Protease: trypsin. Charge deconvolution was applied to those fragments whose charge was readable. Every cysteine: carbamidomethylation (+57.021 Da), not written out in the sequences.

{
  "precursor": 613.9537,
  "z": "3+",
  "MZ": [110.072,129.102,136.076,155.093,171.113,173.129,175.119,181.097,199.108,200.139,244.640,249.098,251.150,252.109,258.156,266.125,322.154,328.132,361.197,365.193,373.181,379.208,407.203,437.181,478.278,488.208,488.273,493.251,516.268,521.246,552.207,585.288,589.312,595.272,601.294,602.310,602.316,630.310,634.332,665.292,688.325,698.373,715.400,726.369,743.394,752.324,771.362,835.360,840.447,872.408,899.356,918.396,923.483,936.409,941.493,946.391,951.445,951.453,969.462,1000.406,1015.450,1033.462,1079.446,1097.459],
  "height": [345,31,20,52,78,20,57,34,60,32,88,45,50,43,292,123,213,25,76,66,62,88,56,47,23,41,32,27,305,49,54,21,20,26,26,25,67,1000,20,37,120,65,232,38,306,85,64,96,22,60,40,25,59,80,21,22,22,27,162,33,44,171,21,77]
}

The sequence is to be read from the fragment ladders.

The precursor ion (m/z 613.9537, charge 3+) has a neutral mass of 1838.839 Da.

y series (read from the C-terminus; start 19.018, water plus a proton):
y1 175.119: +156.101 = R
y2 322.154: +147.035 = M(+15.99)
y3 437.181: +115.027 = D
y4 552.207: +115.026 = D
y5 665.292: +113.085 = L/I
y6 752.324: +87.032 = S
y7 899.356: +147.032 = M(+15.99)
y8 1000.406: +101.050 = T
y9 1097.459: +97.053 = P
MH+ - last y ion: 742.39 = a gap that this step does not resolve

b series (read from the N-terminus; start 1.007, a proton):
b2 266.125: +265.118 = a gap consistent with H + Q
b3 379.208: +113.083 = L/I
b4 516.268: +137.060 = H
b5 630.310: +114.042 = N
b6 743.394: +113.084 = L/I
b7 840.447: +97.053 = P
b8 941.493: +101.046 = T

Reading, N- to C-terminus: <gap 265.118>LHNLPTM[Oxidation]SLDDM[Oxidation]R (unresolved stretches are given as masses). L stands for leucine or isoleucine, which have the same mass.

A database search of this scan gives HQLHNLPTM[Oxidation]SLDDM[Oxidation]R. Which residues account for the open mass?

265.118: HQ, 265.117 by calculation
Peptide mass: 1838.840 Da (calculated).

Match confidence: 0.99
Fragment ions: 175.12: y1+; 322.15: y2+; 437.18: y3+; 552.21: y4+; 665.29: y5+; 752.32: y6+; 899.36: y7+; 1000.41: y8+; 1097.46: y9+; 266.13: b2+; 379.21: b3+; 516.27: b4+; 630.31: b5+; 743.39: b6+; 840.45: b7+; 941.49: b8+; 258.16: y2-CH4SO+; 373.18: y3-CH4SO+; 488.21: y4-CH4SO+; 601.29: y5-CH4SO+; 688.33: y6-CH4SO+; 835.36: y7-CH4SO+; 936.41: y8-CH4SO+; 1033.46: y9-CH4SO+; 1079.45: y9-H2O+; 249.10: b2-NH3+; 361.20: b3-H2O+; 726.37: b6-NH3+; 923.48: b8-H2O+; 488.27: a4+; 602.32: a5+; 715.40: a6+; 171.11: internal PT-CO; 181.10: internal PT-H2O; 199.11: internal PT; 251.15: internal LH; 252.11: internal HN; 365.19: internal LHN; 478.28: internal LHNL; 493.25: internal QLHN; 110.07: Imm-H